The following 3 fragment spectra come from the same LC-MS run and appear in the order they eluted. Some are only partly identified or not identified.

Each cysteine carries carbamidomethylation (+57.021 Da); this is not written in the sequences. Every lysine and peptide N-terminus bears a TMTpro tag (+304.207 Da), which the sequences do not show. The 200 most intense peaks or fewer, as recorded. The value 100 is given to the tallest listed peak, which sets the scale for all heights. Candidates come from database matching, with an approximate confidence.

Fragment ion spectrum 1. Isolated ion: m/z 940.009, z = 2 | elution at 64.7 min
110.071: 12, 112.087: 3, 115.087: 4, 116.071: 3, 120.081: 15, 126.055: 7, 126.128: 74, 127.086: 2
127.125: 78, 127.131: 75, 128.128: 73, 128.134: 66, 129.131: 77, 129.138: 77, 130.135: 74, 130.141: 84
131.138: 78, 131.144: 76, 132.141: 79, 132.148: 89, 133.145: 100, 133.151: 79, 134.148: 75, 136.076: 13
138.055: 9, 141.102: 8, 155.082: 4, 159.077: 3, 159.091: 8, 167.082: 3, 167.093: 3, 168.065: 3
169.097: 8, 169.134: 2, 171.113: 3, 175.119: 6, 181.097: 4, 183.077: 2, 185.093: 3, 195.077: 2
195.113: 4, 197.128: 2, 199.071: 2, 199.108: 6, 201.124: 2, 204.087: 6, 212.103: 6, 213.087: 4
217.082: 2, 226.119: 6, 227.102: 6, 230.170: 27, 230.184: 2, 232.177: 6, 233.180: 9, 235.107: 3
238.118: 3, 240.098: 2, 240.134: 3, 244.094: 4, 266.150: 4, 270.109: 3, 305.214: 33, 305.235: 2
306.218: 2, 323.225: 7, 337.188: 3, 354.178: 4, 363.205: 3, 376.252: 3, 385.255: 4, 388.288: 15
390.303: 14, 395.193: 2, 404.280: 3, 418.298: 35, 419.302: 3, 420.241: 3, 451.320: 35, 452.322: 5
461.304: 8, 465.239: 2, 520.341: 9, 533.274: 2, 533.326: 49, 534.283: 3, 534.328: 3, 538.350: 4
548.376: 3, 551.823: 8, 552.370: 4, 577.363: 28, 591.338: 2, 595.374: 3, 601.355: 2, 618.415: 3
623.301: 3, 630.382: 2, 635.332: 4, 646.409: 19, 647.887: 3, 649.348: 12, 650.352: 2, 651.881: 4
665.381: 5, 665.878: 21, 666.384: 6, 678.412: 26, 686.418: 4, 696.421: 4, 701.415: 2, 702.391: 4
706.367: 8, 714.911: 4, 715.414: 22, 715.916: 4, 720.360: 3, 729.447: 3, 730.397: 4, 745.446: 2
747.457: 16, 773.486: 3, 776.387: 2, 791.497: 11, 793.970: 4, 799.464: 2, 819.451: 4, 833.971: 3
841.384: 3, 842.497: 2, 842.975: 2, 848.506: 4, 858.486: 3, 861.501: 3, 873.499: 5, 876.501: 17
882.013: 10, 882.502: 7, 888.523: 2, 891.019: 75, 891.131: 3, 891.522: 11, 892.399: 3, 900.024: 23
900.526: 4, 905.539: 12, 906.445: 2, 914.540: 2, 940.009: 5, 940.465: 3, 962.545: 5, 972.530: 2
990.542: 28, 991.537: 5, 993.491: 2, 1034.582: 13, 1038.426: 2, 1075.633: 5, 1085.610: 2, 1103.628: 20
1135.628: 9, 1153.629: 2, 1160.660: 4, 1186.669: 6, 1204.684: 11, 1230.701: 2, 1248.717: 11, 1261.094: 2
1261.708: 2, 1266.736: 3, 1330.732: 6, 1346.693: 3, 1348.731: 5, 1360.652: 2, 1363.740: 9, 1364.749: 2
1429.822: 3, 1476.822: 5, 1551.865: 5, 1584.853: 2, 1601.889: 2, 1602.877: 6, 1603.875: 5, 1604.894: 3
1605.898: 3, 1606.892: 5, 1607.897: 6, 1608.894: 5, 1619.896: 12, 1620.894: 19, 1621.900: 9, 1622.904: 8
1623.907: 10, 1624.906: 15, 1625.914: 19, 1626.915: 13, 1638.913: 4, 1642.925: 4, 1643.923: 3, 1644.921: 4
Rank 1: LDLTENLTGS(ph)K
Conf.: 0.75
Also possible: LDLTENLT(ph)GSK, 0.20
The peaks do not settle the modification site.
Organism: Homo sapiens
Assigned peaks, assuming the first: 133.15 reporter, 132.15 reporter, 130.14 reporter, 133.15 reporter, 132.14 reporter, 131.14 reporter, 127.13 reporter, 129.13 reporter, 129.14 reporter, 131.14 reporter, 127.13 reporter, 134.15 reporter, 891.02 prec-H3PO4++, 130.14 reporter, 126.13 reporter, 128.13 reporter, 128.13 reporter, 533.33 b2+, 451.32 y1+, 418.30 b1+, 305.21 cleaved tag, 990.54 b6+, 577.36 y3-H3PO4+, 678.41 y4-H3PO4+, 1103.63 b7+, 646.41 b3+, 876.50 b5+, 747.46 b4+, 390.30 a1+, 1034.58 y7-H3PO4+, 905.54 y6-H3PO4+, 791.50 y5-H3PO4+, 1248.72 y9-H3PO4+, 891.52 prec-H3PO4++ M+1, 1204.68 b8+, 1135.63 y8-H3PO4+, 520.34 y2-H3PO4+, 1363.74 y10-H3PO4+, 1186.67 b8-H2O+, 991.54 b6+ M+1, 452.32 y1+ M+1, 1075.63 a7+, 940.01 prec++, 962.55 a6+, 848.51 a5+, 244.09 internal EN, 1346.69 y9+, 159.08 internal TG, 419.30 b1+ M+1, 618.42 a3+, 534.33 b2+ M+1, 729.45 b4-H2O+, 858.49 b5-H2O+, 776.39 y4+, 1364.75 y10-H3PO4+ M+1, 306.22 cleaved tag M+1, 1085.61 b7-H2O+, 972.53 b6-H2O+

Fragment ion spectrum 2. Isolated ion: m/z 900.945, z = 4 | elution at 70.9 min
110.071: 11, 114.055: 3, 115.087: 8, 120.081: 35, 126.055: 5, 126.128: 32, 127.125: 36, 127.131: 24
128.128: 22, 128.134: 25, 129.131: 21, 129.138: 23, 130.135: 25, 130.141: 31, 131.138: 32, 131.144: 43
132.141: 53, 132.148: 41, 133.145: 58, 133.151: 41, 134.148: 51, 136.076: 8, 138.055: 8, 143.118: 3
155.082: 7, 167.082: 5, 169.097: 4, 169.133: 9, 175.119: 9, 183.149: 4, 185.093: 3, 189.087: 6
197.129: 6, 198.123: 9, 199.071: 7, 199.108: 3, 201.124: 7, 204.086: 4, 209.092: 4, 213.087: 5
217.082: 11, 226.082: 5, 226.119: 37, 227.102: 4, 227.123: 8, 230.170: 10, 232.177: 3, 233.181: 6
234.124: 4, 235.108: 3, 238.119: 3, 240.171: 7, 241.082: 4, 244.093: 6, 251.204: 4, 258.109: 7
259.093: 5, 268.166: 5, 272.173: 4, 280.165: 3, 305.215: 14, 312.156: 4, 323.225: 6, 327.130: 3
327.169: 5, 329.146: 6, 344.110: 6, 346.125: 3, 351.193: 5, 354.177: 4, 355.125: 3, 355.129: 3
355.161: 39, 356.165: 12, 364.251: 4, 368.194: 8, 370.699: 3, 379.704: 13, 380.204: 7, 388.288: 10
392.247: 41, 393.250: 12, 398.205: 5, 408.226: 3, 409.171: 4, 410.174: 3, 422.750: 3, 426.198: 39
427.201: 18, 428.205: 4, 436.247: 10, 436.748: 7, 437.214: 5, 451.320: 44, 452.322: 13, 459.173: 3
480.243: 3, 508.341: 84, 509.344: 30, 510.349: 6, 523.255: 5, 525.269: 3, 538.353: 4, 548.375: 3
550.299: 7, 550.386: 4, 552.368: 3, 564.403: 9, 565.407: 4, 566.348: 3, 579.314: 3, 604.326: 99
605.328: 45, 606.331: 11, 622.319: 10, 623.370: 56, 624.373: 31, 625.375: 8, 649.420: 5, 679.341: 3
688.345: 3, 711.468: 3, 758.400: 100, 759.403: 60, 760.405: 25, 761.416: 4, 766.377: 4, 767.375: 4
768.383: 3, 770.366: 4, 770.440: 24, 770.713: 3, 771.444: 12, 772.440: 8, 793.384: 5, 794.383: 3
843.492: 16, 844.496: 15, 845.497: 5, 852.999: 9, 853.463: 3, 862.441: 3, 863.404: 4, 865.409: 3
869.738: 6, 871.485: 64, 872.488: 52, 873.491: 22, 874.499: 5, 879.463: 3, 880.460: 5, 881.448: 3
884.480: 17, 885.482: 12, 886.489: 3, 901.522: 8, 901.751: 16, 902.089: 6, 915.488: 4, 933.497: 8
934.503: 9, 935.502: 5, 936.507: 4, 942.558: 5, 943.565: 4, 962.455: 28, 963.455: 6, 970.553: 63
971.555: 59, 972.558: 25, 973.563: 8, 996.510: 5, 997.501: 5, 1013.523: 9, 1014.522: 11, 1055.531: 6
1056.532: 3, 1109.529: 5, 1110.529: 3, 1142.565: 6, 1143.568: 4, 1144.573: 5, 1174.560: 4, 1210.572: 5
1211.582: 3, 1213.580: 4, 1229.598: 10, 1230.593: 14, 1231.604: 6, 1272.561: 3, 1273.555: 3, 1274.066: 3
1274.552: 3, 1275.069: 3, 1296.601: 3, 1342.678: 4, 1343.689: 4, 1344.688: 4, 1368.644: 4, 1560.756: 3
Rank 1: SPDPGIVPQEAPVGNS(ph)LSELSEENFDGK
Conf.: 0.60
Also possible: SPDPGIVPQEAPVGNSLS(ph)ELSEENFDGK, 0.40
The peaks do not settle the modification site.
Organism: Homo sapiens
Assigned peaks, assuming the first: 758.40 b5+, 604.33 b3+, 508.34 y2+, 871.49 b6+, 970.55 b7+, 759.40 b5+ M+1, 971.56 b7+ M+1, 133.15 reporter, 623.37 y3+, 132.14 reporter, 872.49 b6+ M+1, 134.15 reporter, 605.33 b3+ M+1, 451.32 y1+, 131.14 reporter, 133.15 reporter, 132.15 reporter, 392.25 b1+, 426.20 internal PQEA, 355.16 internal PQE, 226.12 internal PQ, 127.13 reporter, 120.08 Imm-F, 131.14 reporter, 126.13 reporter, 130.14 reporter, 624.37 y3+ M+1, 509.34 y2+ M+1, 972.56 b7+ M+2, 760.41 b5+ M+2, 130.14 reporter, 128.13 reporter, 770.44 y4+, 127.13 reporter, 129.14 reporter, 128.13 reporter, 873.49 b6+ M+2, 129.13 reporter, 427.20 internal PQEA M+1, 884.48 y5+, 843.49 a6+, 844.50 a6+ M+1, 305.22 cleaved tag, 1230.59 y8+ M+1, 452.32 y1+ M+1, 885.48 y5+ M+1, 356.17 internal PQE M+1, 771.44 y4+ M+1, 393.25 b1+ M+1, 606.33 b3+ M+2, 1014.52 y6+ M+1, 217.08 internal SE, 1229.60 y8+, 622.32 internal PQEAPV, 169.13 internal VP-CO, 198.12 internal PQ-CO, 1013.52 y6+, 625.38 y3+ M+2, 368.19 internal PVGN, 973.56 b7+ M+3, 227.12 internal PQ M+1, 199.07 internal SE-H2O, 155.08 internal PG, 258.11 internal QE, 201.12 internal LS, 197.13 internal VP, 1231.60 y8+ M+2, 510.35 y2+ M+2, 329.15 internal QEA, 1142.57 y7+, 244.09 internal EN, 189.09 internal SE-CO, 845.50 a6+ M+2, 523.26 internal PQEAP, 942.56 a7+, 268.17 internal PGI, 226.08 internal EN-H2O, 213.09 internal PD, 874.50 b6+ M+3, 259.09 internal EE, 1144.57 y7+ M+2, 1143.57 y7+ M+1, 241.08 internal EE-H2O, 428.21 internal PQEA M+2, 943.57 a7+ M+1, 1342.68 y9+, 169.10 internal AP, 1344.69 y9+ M+2, 1343.69 y9+ M+1, 364.25 a1+, 346.13 internal SEE, 886.49 y5+ M+2, 185.09 internal PD-CO, 579.31 internal PDPGIV, 480.24 internal PDPGI

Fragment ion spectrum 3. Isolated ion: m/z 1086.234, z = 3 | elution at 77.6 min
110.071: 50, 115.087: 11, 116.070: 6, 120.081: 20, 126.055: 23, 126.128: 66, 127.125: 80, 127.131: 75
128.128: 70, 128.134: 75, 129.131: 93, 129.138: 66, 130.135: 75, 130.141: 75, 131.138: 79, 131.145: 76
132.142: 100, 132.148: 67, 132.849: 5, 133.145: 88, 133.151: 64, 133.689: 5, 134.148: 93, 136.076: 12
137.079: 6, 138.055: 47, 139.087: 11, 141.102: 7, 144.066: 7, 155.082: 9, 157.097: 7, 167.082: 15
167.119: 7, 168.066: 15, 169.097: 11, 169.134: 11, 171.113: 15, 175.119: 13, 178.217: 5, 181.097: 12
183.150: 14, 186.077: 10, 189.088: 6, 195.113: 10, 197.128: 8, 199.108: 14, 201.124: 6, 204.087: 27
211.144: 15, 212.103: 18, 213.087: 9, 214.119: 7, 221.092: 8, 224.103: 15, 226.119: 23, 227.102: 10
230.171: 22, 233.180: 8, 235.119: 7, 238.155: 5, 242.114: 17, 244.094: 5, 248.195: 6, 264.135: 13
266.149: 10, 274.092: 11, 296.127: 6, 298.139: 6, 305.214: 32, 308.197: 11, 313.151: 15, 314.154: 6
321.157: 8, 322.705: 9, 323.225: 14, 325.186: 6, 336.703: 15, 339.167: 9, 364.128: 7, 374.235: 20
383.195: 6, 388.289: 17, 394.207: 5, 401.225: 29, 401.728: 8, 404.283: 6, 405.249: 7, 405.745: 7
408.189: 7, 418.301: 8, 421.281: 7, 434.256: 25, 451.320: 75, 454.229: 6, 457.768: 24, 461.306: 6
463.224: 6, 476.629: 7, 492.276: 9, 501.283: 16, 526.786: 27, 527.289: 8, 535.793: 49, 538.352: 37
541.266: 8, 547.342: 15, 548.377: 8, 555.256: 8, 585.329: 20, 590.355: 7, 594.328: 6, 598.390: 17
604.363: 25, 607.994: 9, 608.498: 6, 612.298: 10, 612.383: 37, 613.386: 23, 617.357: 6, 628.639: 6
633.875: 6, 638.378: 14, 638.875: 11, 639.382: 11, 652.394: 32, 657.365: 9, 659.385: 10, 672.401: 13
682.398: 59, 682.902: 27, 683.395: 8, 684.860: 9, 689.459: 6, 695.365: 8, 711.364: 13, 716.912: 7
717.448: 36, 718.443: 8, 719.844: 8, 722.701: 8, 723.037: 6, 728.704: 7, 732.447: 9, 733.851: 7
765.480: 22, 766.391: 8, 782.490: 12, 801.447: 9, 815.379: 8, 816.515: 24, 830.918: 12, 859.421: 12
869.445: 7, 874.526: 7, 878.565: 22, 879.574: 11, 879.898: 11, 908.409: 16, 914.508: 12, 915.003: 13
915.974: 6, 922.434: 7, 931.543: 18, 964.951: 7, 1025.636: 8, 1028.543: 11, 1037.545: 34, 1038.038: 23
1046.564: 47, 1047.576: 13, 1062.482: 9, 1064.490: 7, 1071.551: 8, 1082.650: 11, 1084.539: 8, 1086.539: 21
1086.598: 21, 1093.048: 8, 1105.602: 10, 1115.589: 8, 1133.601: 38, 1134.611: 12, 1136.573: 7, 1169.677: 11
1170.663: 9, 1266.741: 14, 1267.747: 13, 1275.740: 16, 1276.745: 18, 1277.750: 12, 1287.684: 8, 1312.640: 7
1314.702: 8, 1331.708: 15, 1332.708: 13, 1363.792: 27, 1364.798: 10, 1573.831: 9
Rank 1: ELGLVDDSPTPGS(ph)PGSPPSGFLLNSK
Conf.: 0.65
Also possible: ELGLVDDSPTPGSPGS(ph)PPSGFLLNSK, 0.20
The peaks do not settle the modification site.
Organism: Homo sapiens
Assigned peaks, assuming the first: 132.14 reporter, 134.15 reporter, 129.13 reporter, 133.15 reporter, 127.13 reporter, 131.14 reporter, 131.15 reporter, 127.13 reporter, 130.14 reporter, 451.32 y1+, 130.14 reporter, 128.13 reporter, 128.13 reporter, 132.15 reporter, 126.13 reporter, 129.14 reporter, 133.15 reporter, 682.40 y10++, 1046.56 b7+, 1133.60 b8+, 538.35 y2+, 717.45 b4+, 652.39 y3+, 305.21 cleaved tag, 1363.79 y10+, 682.90 y10++ M+1, 604.36 b3+, 434.26 b1+, 816.52 b5+, 878.57 y5+, 765.48 y4+, 120.08 Imm-F, 374.24 y4-H2O++, 931.54 b6+, 242.11 internal PGS, 547.34 b2+, 224.10 internal PGS-H2O, 1331.71 b10+, 1266.74 y9+, 1332.71 b10+ M+1, 1267.75 y9+ M+1, 1047.58 b7+ M+1, 915.00 y16-H3PO4++ M+1, 914.51 y16-H3PO4++, 1134.61 b8+ M+1, 1082.65 y7+, 1169.68 y8+, 879.57 y5+ M+1, 1364.80 y10+ M+1, 1105.60 a8+, 339.17 internal PGSP, 1025.64 y6+, 1115.59 b8-H2O+, 716.91 y11-H2O++, 383.20 internal SPTP, 633.88 y9++

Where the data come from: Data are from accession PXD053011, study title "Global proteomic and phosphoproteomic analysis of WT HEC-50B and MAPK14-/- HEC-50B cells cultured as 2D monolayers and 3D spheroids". The sample material stems from Homo sapiens. Recorded for this sample: strain: HEC-50B; material: cells; time: 12 days culture; extract: phosphopeptides (Fe-NTA enrichment); mixed conditions: wild type and MAPK14 knockout, 2D monolayer and 3D spheroid; fraction: 1. Protease for the digest: trypsin. Data were collected with HCD fragmentation on Orbitrap Exploris 480.